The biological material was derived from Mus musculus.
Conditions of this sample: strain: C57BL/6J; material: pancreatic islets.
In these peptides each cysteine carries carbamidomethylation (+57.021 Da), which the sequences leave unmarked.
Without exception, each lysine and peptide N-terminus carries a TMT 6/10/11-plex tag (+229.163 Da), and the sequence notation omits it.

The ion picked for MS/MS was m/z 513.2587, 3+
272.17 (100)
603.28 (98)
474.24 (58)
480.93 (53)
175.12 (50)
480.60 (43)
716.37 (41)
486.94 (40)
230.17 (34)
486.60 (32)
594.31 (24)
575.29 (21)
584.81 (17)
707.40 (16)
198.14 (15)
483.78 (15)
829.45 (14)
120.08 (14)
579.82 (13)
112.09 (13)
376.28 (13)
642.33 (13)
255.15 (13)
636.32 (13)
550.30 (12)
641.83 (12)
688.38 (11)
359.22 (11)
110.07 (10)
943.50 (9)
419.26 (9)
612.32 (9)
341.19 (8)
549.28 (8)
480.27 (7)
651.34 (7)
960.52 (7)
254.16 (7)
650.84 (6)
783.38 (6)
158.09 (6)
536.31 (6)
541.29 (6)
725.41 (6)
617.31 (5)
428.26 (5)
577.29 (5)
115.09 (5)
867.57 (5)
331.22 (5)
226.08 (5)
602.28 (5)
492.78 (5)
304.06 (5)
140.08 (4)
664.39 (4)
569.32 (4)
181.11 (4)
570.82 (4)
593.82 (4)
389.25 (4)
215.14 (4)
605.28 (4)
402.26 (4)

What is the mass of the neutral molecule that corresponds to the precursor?
1536.754 Da, i.e. (m/z − 1.00728) × 3.

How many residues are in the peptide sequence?
Residues: 8.

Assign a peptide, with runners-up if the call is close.
EDEIQHT[Phospho]K
How sure: very likely, 90%
Alternative assignments: none

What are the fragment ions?
110.07 imm. H
230.17 intact tag
331.22 a1
359.22 b1
376.28 y1
419.26 y5-H3PO4^2+
474.24 b2
480.60 precursor-H3PO4^3+
480.93 precursor-H3PO4^3+ isotope
483.78 y6-H3PO4^2+
541.29 y7-H3PO4^2+
575.29 a3
603.28 b3
688.38 a4
716.37 b4

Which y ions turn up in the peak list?
y1.

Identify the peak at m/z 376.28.
m/z 376.28 is identified as y1, representing the last residue (K), charge 1+.

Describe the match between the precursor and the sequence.
Theoretical m/z = 513.2603, thus error = -3.1 ppm.

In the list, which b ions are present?
b1, b2, b3 and b4.